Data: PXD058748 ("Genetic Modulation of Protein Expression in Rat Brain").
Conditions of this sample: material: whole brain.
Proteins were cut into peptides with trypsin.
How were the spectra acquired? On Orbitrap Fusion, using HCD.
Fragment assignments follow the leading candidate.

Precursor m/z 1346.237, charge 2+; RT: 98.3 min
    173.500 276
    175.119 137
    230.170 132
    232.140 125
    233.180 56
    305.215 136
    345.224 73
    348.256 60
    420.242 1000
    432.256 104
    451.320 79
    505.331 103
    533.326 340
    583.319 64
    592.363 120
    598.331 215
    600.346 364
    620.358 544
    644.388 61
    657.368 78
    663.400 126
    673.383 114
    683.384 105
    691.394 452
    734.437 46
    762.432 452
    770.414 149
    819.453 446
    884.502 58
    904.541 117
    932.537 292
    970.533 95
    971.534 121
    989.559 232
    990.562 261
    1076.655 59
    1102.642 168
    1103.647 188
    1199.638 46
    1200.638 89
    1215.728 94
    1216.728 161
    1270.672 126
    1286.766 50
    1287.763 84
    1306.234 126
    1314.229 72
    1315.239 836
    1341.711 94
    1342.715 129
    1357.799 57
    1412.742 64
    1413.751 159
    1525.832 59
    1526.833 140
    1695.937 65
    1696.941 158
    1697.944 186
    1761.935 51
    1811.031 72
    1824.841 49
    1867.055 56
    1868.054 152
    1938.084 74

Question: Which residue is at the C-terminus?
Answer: Arginine, i.e. R.

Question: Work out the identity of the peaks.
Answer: 420.242 [b1]; 620.358 [b3]; 691.394 [b4]; 762.432 [b5]; 819.453 [b6]; 600.346 [y6]; 533.326 [b2]; 932.537 [b7]; 990.562 [b8 isotope]; 989.559 [b8]; 1103.647 [b9 isotope]; 1102.642 [b9]; 770.414 [y8-CH4SO]; 175.119 [y1]; 305.215 [tag ion]; 1342.715 [y14-CH4SO isotope]; 1270.672 [y13-CH4SO]; 663.400 [a4]; 232.140 [y2]; 592.363 [a3]; 904.541 [a7]; 673.383 [b4-H2O]; 683.384 [y7-CH4SO]; 432.256 [y4]; 505.331 [a2]; 970.533 [y10-CH4SO]; 1215.728 [b10]; 1341.711 [y14-CH4SO]; 345.224 [y3]; 1314.229 [precursor-CH4SO^2]; 1695.937 [y18-CH4SO]; 1412.742 [y15-CH4SO]; 583.319 [y6-NH3]; 1525.832 [y16-CH4SO]; 1357.799 [b12]; 1286.766 [b11]; 1199.638 [y12-CH4SO]; 734.437 [a5]

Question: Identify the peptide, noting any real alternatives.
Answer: (tmtpro)-DLSAAGIGLLAAATQSLSM(ox)PASLGR
Confidence in the match: 99%

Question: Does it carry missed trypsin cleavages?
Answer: Count: 0.

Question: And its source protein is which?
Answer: Matrin-3 (Matr3, P43244), residues 20 to 44; the same sequence is also encoded elsewhere (other genes: 1).

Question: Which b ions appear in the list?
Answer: b1, b2, b3, b4, b5, b6, b7, b8, b9, b10, b11 and b12.

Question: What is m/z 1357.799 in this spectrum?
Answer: The peak at m/z 1357.799 is the ion b12, which here means the first 12 residues (DLSAAGIGLLAA), charge 1+.